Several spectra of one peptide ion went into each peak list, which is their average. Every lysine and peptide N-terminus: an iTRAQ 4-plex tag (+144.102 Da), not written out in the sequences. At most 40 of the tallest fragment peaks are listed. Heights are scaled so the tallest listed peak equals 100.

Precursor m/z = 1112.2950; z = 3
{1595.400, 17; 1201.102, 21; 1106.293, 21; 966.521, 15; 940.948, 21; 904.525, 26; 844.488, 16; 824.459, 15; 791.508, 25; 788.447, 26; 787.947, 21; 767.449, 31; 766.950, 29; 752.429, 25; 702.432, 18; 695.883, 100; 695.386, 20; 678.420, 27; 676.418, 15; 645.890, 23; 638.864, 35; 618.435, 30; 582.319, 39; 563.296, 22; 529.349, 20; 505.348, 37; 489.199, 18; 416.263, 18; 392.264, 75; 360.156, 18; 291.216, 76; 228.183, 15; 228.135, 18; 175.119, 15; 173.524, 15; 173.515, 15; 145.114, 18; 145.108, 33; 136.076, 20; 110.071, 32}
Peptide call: NFKLENEINIAIDEINKGNDIITK (0.99)
Monoisotopic mass: 3333.8631 Da
Cleavages seen: 16 of 23
Ion assignments: 145.108 = cleaved tag, 228.135 = internal-IN, 291.216 = y1, 392.264 = y2, 505.348 = y3, 582.319 = b7²⁺, 618.435 = y4, 638.864 = b8²⁺, 645.890 = y9²⁺, 678.420 = b3, 695.883 = b9²⁺, 702.432 = y10²⁺, 752.429 = b10²⁺, 766.950 = y11²⁺, 767.449 = y11²⁺+i, 787.947 = b11²⁺, 788.447 = b11²⁺+i, 791.508 = b4, 824.459 = y12²⁺, 844.488 = b12²⁺, 904.525 = y7, 966.521 = b14²⁺, 1106.293 = precursor-H2O³⁺

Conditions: Origin (species): Plasmodium falciparum. Fragmentation method: HCD.